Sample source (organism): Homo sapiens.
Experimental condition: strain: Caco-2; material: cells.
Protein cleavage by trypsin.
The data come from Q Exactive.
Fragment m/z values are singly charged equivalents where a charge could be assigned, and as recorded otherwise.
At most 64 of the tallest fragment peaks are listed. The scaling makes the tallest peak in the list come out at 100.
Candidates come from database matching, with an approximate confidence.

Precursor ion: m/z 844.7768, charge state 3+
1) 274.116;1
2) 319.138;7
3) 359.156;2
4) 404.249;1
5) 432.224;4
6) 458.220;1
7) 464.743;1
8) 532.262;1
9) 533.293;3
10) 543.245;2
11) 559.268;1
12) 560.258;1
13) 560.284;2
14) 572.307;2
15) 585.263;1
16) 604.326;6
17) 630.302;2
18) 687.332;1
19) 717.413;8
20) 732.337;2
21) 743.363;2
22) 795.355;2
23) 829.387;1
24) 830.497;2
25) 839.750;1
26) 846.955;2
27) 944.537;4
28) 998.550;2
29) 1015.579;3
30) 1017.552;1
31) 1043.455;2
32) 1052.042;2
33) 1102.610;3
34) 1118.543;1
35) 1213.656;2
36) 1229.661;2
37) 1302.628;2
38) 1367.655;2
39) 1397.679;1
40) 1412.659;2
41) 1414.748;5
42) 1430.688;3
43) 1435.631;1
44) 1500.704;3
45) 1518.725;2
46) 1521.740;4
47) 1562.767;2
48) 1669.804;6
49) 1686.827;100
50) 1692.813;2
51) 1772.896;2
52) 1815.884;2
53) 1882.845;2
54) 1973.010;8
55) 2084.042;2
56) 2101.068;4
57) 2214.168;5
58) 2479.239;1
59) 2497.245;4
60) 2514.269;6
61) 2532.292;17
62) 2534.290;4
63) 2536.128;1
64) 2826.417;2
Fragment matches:
404.249 → y3 +AK[Carboxymethyl]K
533.293 → y4 +E
604.326 → y5 +A
717.413 → y6 +L
830.497 → y7 +L
944.537 → y8 +N
1015.579 → y9 +A
1102.610 → y10 +S
1414.748 → y13 +PSQ
1772.896 → y16 +KDD
1973.010 → y18 +SL
2101.068 → y19 +Q
2214.168 → y20 +I
319.138 → b3 +NGF
432.224 → b4 +I
560.284 → b5 +Q
1118.543 → b10
1302.628 → b12 +PS
1430.688 → b13 +Q
1815.884 → b17
998.550 → y9-NH3
2084.042 → y19-NH3
743.363 → b7-NH3
1500.704 → b14-NH3
2532.292 → prec
359.156 → KDD internal
458.220 → AEAK[Carboxymethyl] internal
585.263 → PSQSAN internal
Likeliest peptide: NGFIQSLKDDPSQSANLLAEAK[Carboxymethyl]K
Match probability: 0.65
Lower-ranked matches: NGFIQSLKDDPSQSANLLAEAKK[Carboxymethyl] (0.05)
Same sequence; the site is what is uncertain.
Measured neutral mass: 2531.309 Da